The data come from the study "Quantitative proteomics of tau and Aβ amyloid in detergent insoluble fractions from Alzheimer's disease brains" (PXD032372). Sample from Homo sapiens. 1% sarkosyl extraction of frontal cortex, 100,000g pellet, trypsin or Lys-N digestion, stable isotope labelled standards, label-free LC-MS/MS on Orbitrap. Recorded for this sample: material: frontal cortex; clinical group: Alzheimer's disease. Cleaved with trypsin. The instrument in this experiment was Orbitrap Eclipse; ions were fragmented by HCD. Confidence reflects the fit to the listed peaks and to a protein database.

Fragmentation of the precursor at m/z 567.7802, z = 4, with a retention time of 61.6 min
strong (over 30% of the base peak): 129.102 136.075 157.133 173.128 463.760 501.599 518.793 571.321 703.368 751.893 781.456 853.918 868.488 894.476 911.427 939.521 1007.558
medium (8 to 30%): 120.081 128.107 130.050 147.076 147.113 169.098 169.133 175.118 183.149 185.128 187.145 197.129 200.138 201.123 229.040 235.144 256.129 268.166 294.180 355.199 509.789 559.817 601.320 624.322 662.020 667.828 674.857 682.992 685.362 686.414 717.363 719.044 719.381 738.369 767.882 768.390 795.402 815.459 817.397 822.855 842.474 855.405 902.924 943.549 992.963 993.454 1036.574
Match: ALVYDGDTVSVHRPSFYADR 99%
Modifications: none
Molecular formula: C101H150N28O32
Calculated monoisotopic mass: 2267.0971 Da
Mass error: -2.4 ppm
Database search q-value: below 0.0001
Source protein: Phosphatidylinositol 4-phosphate 5-kinase type-1 beta (PIP5K1B, O14986)
Taxon: Homo sapiens
Precursor neutral mass: 2267.092 Da
Order taken from the database: A1-L2, G6-D7, V11-R13, P14-D19
Fragment ions: immonium F = 120.081, immonium Y = 136.075, a2 = 157.133, y1 = 175.118, b2 = 185.128, y10^2 = 624.322, y11^2 = 667.828, y12^2 = 717.363, y13^2 = 767.882, y13^2 M+1 = 768.390, y15^2 = 853.918, y7 = 855.405, y16-NH3^2 = 902.924, y16^2 = 911.427, y17^2 = 992.963
Probable co-eluting peptide: VTPGFEEKEGELLVR, 3+, precursor 568.30. Ions: b2 = 201.123, b4 = 355.199, y6 = 686.414, y7 = 815.459, y8 = 943.549